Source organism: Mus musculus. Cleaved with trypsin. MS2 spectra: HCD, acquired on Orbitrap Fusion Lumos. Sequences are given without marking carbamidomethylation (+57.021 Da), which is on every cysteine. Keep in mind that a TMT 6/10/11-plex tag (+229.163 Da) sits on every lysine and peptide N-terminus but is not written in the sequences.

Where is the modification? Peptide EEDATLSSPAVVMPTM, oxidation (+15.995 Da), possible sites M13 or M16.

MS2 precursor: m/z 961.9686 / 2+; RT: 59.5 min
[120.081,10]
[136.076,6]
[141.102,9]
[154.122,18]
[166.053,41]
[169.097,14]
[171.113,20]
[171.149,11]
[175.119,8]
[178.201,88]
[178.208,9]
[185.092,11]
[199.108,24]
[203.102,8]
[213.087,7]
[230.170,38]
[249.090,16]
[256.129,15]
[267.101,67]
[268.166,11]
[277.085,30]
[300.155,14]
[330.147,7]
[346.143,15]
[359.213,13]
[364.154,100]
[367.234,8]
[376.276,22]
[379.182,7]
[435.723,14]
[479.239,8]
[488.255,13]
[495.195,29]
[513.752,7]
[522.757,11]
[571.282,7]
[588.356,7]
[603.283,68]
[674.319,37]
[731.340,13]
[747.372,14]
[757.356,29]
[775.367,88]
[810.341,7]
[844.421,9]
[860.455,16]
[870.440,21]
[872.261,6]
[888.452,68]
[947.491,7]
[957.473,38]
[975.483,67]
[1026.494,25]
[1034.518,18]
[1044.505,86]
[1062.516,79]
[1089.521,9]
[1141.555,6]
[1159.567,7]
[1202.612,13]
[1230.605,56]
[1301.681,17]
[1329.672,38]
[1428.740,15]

The signal assigned to y1+ at 166.053, y2+ at 267.101 and y3+ at 364.154 is compatible with M16 and not with M13. The site is M16: EEDATLSSPAVVMPTM(ox).

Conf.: 0.99
Identified fragments:
141.102,int PA-CO
166.053,y1+
169.097,int PA
171.113,int AV
185.092,int SP
199.108,int PT
203.102,y2-CH4SO+
230.170,cleaved tag
249.090,y2-H2O+
256.129,int SPA
267.101,y2+
268.166,int PAV
300.155,y3-CH4SO+
330.147,int MPT
346.143,y3-H2O+
359.213,b1+
364.154,y3+
367.234,int PAVV
488.255,b2+
495.195,y4+
603.283,b3+
674.319,b4+
747.372,a5+
757.356,b5-H2O+
775.367,b5+
860.455,a6+
870.440,b6-H2O+
888.452,b6+
947.491,a7+
957.473,b7-H2O+
975.483,b7+
1034.518,a8+
1044.505,b8-H2O+
1062.516,b8+
1141.555,b9-H2O+
1159.567,b9+
1202.612,a10+
1230.605,b10+
1301.681,a11+
1329.672,b11+
1428.740,b12+